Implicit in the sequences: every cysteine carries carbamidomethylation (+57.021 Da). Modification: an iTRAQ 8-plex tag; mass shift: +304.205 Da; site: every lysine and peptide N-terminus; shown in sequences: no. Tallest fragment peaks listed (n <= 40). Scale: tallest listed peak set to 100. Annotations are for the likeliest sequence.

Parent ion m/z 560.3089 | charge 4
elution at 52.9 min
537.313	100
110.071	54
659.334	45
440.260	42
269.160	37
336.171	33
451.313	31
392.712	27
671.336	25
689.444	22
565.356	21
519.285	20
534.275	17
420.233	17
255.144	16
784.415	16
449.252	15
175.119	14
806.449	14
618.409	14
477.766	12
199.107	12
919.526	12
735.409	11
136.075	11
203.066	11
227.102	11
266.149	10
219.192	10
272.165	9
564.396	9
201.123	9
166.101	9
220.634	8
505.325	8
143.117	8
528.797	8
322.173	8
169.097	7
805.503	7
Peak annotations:
175.119: y1 +R
272.165: y2 +P
440.260: y4 +PA
220.634: y4++
537.313: y5 +P
269.160: y5++
420.233: b1 +D
534.275: b2 +N
671.336: b3 +H
336.171: b3++
784.415: b4 +L
392.712: b4++
449.252: b5++ +L
477.766: b6++ +G
659.334: b9++ +TFD
255.144: y2-NH3
519.285: b7-H2O++
169.097: internal-PA
266.149: internal-PPA
110.071: Imm-H
Proposed sequence: DNHLLGTFDLTGIPPAPR [high]
Molecular formula: C94[13C]7H160N27[15N]O29
Error: -2.1 ppm
Intensity explained: 68%
Cleavages seen: 11 of 17
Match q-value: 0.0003
Species: Ctenopharyngodon idella
Precursor neutral mass: 2237.206 Da
Residues the ladder does not order: T7-D9, L10-I13, P15-A16

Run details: Digestion of the proteins employed trypsin. Spectrometer: Q Exactive.